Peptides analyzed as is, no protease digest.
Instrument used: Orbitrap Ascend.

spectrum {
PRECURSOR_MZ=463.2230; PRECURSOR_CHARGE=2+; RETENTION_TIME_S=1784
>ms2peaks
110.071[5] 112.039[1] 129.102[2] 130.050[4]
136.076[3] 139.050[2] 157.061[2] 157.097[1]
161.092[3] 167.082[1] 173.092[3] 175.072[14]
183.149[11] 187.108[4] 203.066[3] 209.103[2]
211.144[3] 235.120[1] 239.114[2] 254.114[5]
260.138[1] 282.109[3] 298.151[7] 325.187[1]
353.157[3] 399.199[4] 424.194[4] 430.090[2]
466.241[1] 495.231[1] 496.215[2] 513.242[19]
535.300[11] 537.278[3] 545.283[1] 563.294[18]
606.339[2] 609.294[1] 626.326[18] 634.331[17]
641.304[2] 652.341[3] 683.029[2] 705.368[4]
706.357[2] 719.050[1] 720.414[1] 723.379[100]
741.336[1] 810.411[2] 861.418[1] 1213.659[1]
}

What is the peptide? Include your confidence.
DSPLNTHAA (very strong)

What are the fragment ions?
{"110.071": "imm(H)", "161.092": "y2", "175.072": "a2", "183.149": "PL-CO internal", "203.066": "b2", "209.103": "HA internal", "211.144": "PL internal", "239.114": "TH internal", "282.109": "b3-H2O", "298.151": "y3", "325.187": "PLN internal", "353.157": "NTH internal", "399.199": "y4", "424.194": "NTHA internal", "466.241": "LNTH internal", "495.231": "y5-H2O", "496.215": "y5-NH3", "513.242": "y5", "563.294": "PLNTH internal", "609.294": "y6-NH3", "626.326": "y6", "634.331": "PLNTHA internal", "705.368": "y7-H2O", "706.357": "y7-NH3", "723.379": "y7", "810.411": "y8"}

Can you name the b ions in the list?
b2.

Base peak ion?
m/z 723.379 is due to y7, that is, the last 7 residues (PLNTHAA), charge 1+.